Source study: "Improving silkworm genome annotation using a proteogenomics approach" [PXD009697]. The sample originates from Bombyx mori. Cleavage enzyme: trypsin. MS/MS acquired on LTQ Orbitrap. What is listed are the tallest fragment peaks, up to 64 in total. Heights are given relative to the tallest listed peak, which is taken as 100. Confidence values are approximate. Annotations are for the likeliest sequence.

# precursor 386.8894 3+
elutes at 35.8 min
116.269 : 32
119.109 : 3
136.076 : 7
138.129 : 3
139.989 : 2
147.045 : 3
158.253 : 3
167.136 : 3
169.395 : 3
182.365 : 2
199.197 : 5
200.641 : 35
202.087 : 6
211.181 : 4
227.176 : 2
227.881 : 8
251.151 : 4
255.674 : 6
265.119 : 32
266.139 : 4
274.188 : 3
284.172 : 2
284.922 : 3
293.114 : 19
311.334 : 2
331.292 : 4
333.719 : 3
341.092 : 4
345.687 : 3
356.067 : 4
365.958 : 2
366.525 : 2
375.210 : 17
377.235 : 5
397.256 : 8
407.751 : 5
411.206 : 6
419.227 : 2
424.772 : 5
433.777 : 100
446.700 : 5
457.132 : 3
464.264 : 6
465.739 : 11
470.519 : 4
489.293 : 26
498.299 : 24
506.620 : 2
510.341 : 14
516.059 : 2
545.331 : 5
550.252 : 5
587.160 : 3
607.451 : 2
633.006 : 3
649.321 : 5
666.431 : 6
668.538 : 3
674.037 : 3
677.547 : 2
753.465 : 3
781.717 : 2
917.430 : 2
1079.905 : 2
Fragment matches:
mz,ion
136.076,imm(Y)
227.176,internal LL
251.151,internal LH
255.674,y4^2+
265.119,a2
284.172,y2
293.114,b2
333.719,y6^2+
377.235,y7^2+
397.256,y3
424.772,y8-18^2+
433.777,y8^2+
489.293,y9-18^2+
498.299,y9^2+
510.341,y4
550.252,b5
649.321,b6
666.431,y6
753.465,y7
Peptide: YELSGVLLHK - near certain, 99%
Molecular formula: C54H87N13O15 | Precursor mass error: +1.6 ppm | Cleavages seen: 8 of 9 | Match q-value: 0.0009 | Precursor neutral mass: 1157.646 Da | Order not shown by the fragments: H9-K10